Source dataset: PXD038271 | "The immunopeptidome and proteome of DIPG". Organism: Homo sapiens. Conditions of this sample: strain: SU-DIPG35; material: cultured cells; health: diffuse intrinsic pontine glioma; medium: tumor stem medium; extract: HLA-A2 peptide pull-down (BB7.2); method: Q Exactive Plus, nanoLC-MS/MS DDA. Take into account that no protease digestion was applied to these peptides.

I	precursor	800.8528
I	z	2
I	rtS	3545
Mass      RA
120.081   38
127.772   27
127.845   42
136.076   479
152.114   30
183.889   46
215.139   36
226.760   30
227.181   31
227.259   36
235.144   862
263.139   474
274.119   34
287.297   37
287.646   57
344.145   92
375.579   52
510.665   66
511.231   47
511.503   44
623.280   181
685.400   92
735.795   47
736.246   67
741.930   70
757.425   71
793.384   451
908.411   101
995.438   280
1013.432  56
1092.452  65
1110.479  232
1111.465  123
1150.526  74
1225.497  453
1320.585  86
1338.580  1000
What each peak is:
y5	623.28
y7 +GL	793.38
y8 +D	908.41
y9 +S	995.44
y10 +D	1110.48
y11 +D	1225.50
y12 +L	1338.58
b2 +YV	263.14
y10-H2O	1092.45
a2	235.14
internal LDD	344.15
imm F	120.08
imm Y	136.08
Putative IDs:
#1 YVLDDSDGLGREFD [99%]
Molecular formula: C69H101N17O27 | Error: -8.9 ppm | Matched intensity: 78% | Cleavages seen: 7 of 13 | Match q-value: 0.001 | From protein: Galactocerebrosidase (GALC, P54803) | Protein's organism: Homo sapiens | Stretches of unproven order: Y1-V2, G8-L9, G10-D14